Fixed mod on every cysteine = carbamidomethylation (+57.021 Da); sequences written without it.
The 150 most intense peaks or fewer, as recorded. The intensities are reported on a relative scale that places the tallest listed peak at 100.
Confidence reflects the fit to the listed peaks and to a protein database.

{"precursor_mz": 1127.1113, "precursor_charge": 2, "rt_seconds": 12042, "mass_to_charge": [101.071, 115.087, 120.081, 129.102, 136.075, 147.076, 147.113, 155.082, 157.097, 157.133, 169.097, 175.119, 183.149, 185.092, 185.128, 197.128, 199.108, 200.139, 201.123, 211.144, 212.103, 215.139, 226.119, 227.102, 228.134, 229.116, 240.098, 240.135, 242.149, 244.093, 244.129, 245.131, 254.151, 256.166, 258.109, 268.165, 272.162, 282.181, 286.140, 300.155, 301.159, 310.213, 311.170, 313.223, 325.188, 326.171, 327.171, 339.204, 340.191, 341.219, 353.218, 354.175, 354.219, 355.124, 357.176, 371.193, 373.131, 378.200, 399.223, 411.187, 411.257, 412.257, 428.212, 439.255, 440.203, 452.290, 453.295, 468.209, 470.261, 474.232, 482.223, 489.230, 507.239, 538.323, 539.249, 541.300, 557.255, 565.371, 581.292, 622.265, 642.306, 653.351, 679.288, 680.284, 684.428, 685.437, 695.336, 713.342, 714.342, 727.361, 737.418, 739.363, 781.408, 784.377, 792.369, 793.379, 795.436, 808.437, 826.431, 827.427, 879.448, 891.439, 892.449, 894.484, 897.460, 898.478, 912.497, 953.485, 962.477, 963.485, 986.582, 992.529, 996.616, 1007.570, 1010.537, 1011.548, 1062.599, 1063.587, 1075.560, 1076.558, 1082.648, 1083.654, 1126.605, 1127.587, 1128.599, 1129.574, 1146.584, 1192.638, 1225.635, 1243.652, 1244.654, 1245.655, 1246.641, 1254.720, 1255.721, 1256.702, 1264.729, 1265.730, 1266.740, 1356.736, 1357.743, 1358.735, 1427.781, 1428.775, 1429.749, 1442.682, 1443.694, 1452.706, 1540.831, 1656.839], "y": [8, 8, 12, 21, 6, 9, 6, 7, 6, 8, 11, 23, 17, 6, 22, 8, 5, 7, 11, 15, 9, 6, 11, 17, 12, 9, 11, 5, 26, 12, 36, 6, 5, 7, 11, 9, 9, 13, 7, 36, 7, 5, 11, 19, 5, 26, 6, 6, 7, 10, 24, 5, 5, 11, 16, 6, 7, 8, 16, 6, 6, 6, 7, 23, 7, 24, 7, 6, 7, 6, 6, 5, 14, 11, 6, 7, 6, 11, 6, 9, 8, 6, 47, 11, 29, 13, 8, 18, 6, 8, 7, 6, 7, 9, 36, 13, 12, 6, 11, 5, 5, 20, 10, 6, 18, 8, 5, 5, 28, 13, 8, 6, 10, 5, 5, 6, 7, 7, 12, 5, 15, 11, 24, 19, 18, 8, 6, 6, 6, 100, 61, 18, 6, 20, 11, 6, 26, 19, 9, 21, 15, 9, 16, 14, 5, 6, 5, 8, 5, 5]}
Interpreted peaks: 147.113: y1 +K, 378.200: y4 +SSG, 507.239: y5 +Q(deam), 622.265: y6 +D, 679.288: y7 +G, 792.369: y8 +I, 891.439: y9 +V, 962.477: y10 +A, 1075.560: y11 +I, 1146.584: y12 +A, 1243.652: y13 +P, 1356.736: y14 +L, 1427.781: y15 +A, 185.128: b2 +AL, 242.149: b3 +G, 341.219: b4 +V, 470.261: b5 +E, 713.342: b7 +QD, 826.431: b8 +L, 897.460: b9 +A, 1010.537: b10 +L, 129.102: y1-H2O, 489.230: y5-H2O, 1129.574: y12-NH3, 1225.635: y13-H2O, 581.292: b6-NH3, 695.336: b7-H2O, 879.448: b9-H2O, 992.529: b10-H2O, 157.133: a2, 313.223: a4, 256.166: int. AIA, 282.181: int. ALP, 286.140: int. GVE, 300.155: int. DLA, 353.218: int. ALPA, 355.124: int. EQD-H2O, 357.176: int. VEQ, 373.131: int. EQD, 399.223: int. LGVE, 428.212: int. QDLA, 565.371: int. PAIAVI, 101.071: immonium Q, 301.159: int. DLA+i, 354.219: int. ALPA+i, 714.342: b7+i, 793.379: y8+i, 827.427: b8+i, 892.449: y9+i, 963.485: y10+i, 1011.548: b10+i, 1076.558: y11+i, 1244.654: y13+i, 1245.655: y13+2i, 1357.743: y14+i, 1358.735: y14+2i, 1428.775: y15+i
Suggested sequence: ALGVEQDLALPAIAVIGDQ(deam)SSGK (confidence 99%)
Elemental formula: C98H165N25O35; Precursor mass error: +8.0 ppm; Intensity explained: 49%; Backbone bonds with an ion: 18 of 22; Stretches of unproven order: A1-L2, Q6-D7, S20-G22

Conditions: The sample under study is from Homo sapiens. The digest was prepared with trypsin. The fragmentation method was HCD.